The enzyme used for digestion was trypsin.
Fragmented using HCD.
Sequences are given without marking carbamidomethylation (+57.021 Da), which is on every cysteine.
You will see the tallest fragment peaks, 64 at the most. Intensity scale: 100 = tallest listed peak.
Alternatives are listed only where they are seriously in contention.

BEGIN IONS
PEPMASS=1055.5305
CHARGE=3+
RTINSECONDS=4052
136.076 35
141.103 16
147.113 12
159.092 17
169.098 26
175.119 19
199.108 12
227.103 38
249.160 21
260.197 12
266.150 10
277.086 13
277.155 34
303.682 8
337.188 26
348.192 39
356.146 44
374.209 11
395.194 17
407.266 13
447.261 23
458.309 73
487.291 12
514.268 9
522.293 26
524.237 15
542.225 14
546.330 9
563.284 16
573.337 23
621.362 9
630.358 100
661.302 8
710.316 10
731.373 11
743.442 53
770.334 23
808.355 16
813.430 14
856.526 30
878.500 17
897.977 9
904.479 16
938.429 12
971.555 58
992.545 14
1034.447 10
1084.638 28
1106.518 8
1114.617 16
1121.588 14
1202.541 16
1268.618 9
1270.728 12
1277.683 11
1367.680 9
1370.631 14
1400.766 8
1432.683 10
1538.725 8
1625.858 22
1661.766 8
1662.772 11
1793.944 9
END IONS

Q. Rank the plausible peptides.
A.
  LYAVVTQEPIYIITEYM(ox)ENGSLVDFLK (confidence 90%)

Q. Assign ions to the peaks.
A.
147.113 → y1
260.197 → y2
407.266 → y3
522.293 → y4
621.362 → y5
878.500 → y8
992.545 → y9
1121.588 → y10
1268.618 → y11
1661.766 → y14
277.155 → b2
348.192 → b3
447.261 → b4
546.330 → b5
904.479 → b8
1114.617 → b10
1277.683 → b11
1367.680 → y12-CH4SO
249.160 → a2
374.209 → internal-PIY
487.291 → internal-PIYI
136.076 → imm. Y
1662.772 → y14 iso1

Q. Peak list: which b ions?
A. b2, b3, b4, b5, b8, b10 and b11.

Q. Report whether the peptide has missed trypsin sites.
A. Missed cleavages: none.

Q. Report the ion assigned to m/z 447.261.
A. At m/z 447.261 the ion is b4, which denotes the first 4 residues (LYAV), charge 1+.

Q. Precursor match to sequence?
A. The theoretical m/z is 1055.5419, which gives an error of -10.8 ppm.